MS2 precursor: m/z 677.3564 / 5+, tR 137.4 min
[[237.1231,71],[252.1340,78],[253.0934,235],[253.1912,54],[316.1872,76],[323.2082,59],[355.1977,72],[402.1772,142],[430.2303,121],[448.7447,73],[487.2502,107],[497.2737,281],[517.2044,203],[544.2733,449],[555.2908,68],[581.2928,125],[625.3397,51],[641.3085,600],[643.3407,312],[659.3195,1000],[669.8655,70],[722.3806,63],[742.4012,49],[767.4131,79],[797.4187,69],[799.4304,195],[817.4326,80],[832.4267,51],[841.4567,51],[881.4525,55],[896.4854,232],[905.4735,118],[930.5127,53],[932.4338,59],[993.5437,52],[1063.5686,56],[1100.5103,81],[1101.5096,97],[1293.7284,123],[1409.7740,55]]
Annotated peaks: 430.2303 y4+ | 487.2502 y5+ | 544.2733 y6+ | 643.3407 y7+ | 742.4012 y8+ | 799.4304 y9+ | 896.4854 y10+ | 448.7447 y10++ | 993.5437 y11+ | 497.2737 y11++ | 402.1772 b3+ | 517.2044 b4+ | 625.3397 b11++ | 767.4131 b14++ | 905.4735 b16++ | 797.4187 b21+++ | 832.4267 b15-NH3++ | 237.1231 a2+ | 252.1340 internal PPG | 253.0934 internal HD | 355.1977 internal EPK | 581.2928 internal PKEPE
Shortlist:
1. TYHDPVLRPGILGNFEPKEPEPPGVVGGPGEK: 0.90
Calculated mass: 3381.7357 Da | Mass error: +2.9 ppm | Bonds covered: 13 of 31 | Protein match: N-acetylgalactosaminyltransferase 7 (GALNT7, Q86SF2) | Location: 121-152 | Protein's organism: Homo sapiens | Measured neutral mass: 3381.746 Da | Residues the ladder does not order: T1-H3, P5-I11, L12-N14, F15-E16, P17-E21, P29-K32

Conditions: In terms of species, the sample is from Homo sapiens. Conditions of this sample: material: colon mucosa biopsy (sigmoid); clinical group: ulcerative colitis (non-inflamed tissue); method: nanoLC C18, Q Exactive Plus, positive DDA, label-free. MS2 fragmentation method: HCD.